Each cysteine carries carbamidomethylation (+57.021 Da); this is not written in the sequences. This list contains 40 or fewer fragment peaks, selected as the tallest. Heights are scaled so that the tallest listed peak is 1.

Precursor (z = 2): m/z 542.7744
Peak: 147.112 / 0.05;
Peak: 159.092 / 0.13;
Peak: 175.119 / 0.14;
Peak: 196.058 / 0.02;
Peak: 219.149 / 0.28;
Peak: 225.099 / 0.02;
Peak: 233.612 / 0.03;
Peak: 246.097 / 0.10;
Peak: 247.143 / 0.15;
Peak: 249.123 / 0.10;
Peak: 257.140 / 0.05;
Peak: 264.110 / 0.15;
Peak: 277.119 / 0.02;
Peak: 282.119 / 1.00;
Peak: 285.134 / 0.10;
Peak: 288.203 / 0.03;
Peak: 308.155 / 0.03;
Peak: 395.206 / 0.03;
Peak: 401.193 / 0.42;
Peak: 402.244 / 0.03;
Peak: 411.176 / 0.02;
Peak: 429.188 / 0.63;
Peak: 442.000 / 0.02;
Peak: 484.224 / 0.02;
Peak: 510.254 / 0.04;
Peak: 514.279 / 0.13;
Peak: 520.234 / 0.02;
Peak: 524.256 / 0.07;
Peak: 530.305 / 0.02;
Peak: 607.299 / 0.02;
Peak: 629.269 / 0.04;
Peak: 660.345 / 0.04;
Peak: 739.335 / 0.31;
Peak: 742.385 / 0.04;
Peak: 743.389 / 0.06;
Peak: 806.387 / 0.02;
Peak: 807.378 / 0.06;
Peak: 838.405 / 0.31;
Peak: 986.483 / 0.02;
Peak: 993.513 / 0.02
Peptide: VFVGTNYER [highly likely]
Elemental formula: C49H73N13O15
Monoisotopic mass: 1083.5349 Da
Precursor mass error: -0.6 ppm
Backbone bonds with an ion: 3 of 8
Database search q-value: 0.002
Protein: Mediator of RNA polymerase II transcription subunit 23 (sur-2, Q10669)
Location: 99-107
Organism: Caenorhabditis elegans
Precursor neutral mass: 1083.534 Da
Order not fixed by the main ion series: V1-F2, G4-E8
Annotation: {"y7": 838.405, "y6": 739.335, "a2": 219.149, "b2": 247.143, "y1": 175.119}

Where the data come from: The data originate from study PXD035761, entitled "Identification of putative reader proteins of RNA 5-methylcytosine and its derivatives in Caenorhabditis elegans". The sample originates from Caenorhabditis elegans. Conditions of this sample: material: whole worm lysate, RNA bait pulldown; time: gravid adult; medium: NGM plates with E. coli HB101. The proteins underwent trypsin digestion. Instrument = Q Exactive. Peaks come from MaxQuant's processed lists, in which most multiply charged fragments are given as 1+.